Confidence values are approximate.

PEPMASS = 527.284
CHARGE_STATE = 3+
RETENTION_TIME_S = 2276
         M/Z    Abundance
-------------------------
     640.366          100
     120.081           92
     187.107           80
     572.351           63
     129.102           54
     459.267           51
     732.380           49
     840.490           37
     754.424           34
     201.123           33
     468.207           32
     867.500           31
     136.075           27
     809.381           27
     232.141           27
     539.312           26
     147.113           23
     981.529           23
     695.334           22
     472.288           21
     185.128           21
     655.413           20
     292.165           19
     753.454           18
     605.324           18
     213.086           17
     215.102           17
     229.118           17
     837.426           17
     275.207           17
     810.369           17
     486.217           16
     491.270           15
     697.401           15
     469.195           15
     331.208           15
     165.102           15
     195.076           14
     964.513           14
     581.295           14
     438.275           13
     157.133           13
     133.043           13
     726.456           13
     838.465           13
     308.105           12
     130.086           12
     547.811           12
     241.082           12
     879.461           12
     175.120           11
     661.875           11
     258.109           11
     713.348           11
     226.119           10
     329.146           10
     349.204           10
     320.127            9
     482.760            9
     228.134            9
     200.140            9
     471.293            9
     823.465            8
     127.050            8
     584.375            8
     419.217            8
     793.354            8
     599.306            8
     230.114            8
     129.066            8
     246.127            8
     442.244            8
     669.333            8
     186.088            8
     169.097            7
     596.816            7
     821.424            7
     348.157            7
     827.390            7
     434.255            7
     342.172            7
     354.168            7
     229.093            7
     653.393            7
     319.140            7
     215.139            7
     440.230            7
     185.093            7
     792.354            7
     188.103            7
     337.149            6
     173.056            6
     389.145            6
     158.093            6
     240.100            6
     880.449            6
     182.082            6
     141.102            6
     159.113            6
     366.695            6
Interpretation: QELDINNITTYKK (99%)
Modified residues: none
Molecular formula: C69H114N18O24
Calculated mass: 1578.8253 Da
Explained intensity: 38%
Bond coverage: 11 of 12
Species: Mus musculus
Residues the ladder does not order: Q1-E2
Labelled peaks:
y(5)	640.366
y(1)-H2O	129.102
b(4)-H2O	468.207
y(7)	867.500
immonium Y	136.075
b(7)-H2O	809.381
y(4)	539.312
y(1)	147.113
y(8)	981.529
b(6)-H2O	695.334
y(6)	753.454
y(10)++	605.324
y(2)	275.207
b(7)-NH3	810.369
b(4)	486.217
y(8)++	491.270
b(4)-NH3	469.195
y(8)-NH3	964.513
b(5)-H2O	581.295
y(3)	438.275
y(1)-NH3	130.086
y(9)++	547.811
b(2)-NH3	241.082
y(11)++	661.875
b(2)	258.109
b(6)	713.348
y(8)-NH3++	482.760
b(5)	599.306
a(2)	230.114
y(10)-NH3++	596.816
b(7)	827.390
y(7)++	434.255
b(3)-NH3	354.168
b(2)-H2O	240.100
Further peaks fit a co-eluting peptide: GDFC[Carbamidomethyl]IQVGR [z=2] - b(2) 173.056, y(1) 175.120, y(2) 232.141, y(3) 331.208, y(4) 459.267, y(5) 572.351, y(6) 732.380

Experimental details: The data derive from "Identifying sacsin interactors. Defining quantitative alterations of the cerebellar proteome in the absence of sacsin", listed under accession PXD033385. The study covers Homo sapiens and Mus musculus. The sample: strain: C57BL/6; material: cerebellum; genotype: wild type; extract: whole tissue lysate (8 M urea); method: Orbitrap Exploris 480. enzyme=trypsin. Peptides were fragmented with HCD.